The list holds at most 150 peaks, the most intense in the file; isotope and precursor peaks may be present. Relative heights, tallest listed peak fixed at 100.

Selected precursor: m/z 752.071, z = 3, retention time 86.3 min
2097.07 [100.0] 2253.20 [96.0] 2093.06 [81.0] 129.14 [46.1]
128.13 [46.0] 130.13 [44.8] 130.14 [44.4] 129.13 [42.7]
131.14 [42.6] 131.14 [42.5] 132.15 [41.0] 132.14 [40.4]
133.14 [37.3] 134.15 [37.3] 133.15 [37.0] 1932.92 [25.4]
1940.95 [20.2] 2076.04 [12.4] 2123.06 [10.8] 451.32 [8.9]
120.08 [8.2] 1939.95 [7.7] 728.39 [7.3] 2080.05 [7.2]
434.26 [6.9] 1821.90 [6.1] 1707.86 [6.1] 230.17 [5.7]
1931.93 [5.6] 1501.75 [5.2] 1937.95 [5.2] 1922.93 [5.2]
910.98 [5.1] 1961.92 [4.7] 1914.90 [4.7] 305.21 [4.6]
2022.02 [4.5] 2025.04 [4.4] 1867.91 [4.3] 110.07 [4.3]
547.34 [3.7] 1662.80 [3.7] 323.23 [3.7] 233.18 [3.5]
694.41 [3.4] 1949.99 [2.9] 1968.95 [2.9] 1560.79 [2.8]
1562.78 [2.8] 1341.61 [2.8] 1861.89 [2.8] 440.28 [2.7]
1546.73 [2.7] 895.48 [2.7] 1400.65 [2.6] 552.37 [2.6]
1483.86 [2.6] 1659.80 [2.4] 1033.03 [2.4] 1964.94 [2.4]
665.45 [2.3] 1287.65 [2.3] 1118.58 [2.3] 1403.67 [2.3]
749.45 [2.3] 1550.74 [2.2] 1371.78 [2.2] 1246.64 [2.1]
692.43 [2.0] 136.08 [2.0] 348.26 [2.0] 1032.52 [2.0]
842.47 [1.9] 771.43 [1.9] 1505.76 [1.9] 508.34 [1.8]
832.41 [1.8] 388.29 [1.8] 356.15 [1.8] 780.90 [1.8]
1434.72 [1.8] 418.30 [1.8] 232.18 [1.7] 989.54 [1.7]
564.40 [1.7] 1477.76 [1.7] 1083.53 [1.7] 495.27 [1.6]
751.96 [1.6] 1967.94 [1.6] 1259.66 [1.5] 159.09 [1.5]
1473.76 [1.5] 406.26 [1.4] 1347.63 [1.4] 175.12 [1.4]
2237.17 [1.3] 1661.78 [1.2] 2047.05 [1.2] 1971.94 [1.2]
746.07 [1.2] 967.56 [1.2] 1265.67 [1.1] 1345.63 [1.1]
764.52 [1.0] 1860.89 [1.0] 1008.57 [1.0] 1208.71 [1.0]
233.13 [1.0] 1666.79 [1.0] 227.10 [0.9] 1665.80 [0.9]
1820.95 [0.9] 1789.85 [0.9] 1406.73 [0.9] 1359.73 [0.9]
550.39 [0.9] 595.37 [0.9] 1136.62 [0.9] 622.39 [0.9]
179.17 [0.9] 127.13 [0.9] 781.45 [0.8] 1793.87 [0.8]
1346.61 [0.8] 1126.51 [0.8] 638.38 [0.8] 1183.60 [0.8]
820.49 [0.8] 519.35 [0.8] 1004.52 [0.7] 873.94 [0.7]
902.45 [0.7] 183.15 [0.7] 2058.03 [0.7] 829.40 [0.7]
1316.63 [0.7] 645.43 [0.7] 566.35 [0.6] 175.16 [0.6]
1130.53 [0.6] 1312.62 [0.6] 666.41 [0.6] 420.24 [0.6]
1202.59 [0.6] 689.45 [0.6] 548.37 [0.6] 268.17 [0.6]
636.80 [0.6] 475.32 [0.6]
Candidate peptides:
* (+304.21)-ELFSNLQEFAGPSGK(+304.21) + a sodium ion in place of a proton (+21.982 Da) (site open): 0.40
* other: 0.60
Measured neutral mass: 2253.191 Da
Peak assignments:
immonium F	120.08
reporter ion	127.13
reporter ion	128.13
reporter ion	129.13
reporter ion	129.14
reporter ion	130.13
reporter ion	130.14
reporter ion	131.14
reporter ion	131.14
reporter ion	132.14
reporter ion	132.15
reporter ion	133.14
reporter ion	133.15
reporter ion	134.15
whole tag	305.21
a1	406.26
b1	434.26
y1	451.32
y2	508.34
a2	519.35
b2	547.34
y3	595.37
a3	666.41
y4	692.43
b3	694.41
precursor-H2O+++	746.07
y5	749.45
y12++	780.90
b4	781.45
y6	820.49
b5	895.48
y14++	910.98
y7	967.56
b6	1008.57
y8	1118.58
b7	1136.62
y9	1246.64
a8	1259.66
b8	1287.65
y10	1359.73
a9	1406.73
b9	1434.72
y11	1473.76
a10	1477.76
b10	1505.76
y12	1560.79
b11	1562.78
y13	1707.86
y14	1820.95

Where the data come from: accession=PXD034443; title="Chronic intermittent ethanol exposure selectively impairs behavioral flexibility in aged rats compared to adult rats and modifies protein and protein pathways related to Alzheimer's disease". Sample organism: Rattus norvegicus. Experimental condition: material: hippocampus; time: aged (70 weeks old at start); tmt mix: ethanol gavage and water gavage rats; fraction: 10. The digestion used trypsin. Spectrometer: Q Exactive HF.